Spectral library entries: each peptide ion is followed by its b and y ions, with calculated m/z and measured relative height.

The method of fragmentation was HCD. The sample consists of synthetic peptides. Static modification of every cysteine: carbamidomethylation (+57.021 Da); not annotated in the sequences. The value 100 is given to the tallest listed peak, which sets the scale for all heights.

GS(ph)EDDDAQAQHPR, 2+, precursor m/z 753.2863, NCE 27
175.119 5 y1
272.172 100 y2
404.215 5 y7(2+)
409.231 67 y3
461.728 6 y8(2+)
519.242 14 y9(2+)
537.289 31 y4
576.755 12 y10(2+)
608.326 52 y5
641.276 19 y11(2+)
724.776 4 y12(2+)
736.385 43 y6
807.422 38 y7
922.449 22 y8
1037.476 11 y9
1152.503 9 y10
1234.401 15 b11

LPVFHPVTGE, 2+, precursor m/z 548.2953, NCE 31
148.060 45 y1
205.082 48 y2
211.144 27 b2
306.130 52 y3
310.213 4 b3
395.734 6 b7(2+)
446.258 5 b8(2+)
491.753 100 y9(2+)
502.251 61 y5
594.340 28 b5
639.310 11 y6
691.393 6 b6
786.378 26 y7
790.461 17 b7
885.446 38 y8
891.509 5 b8
982.499 51 y9

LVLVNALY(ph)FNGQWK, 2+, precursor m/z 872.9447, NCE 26
213.160 62 b2
326.244 68 b3
333.192 8 y2
425.312 7 b4
518.272 7 y4
610.392 10 b6
632.315 9 y5
660.792 26 y10(2+)
710.326 8 y11(2+)
766.869 22 y12(2+)
779.383 23 y6
1022.413 72 y7
1135.497 80 y8
1206.534 60 y9
1320.577 100 y10
1419.646 33 y11
1532.730 7 y12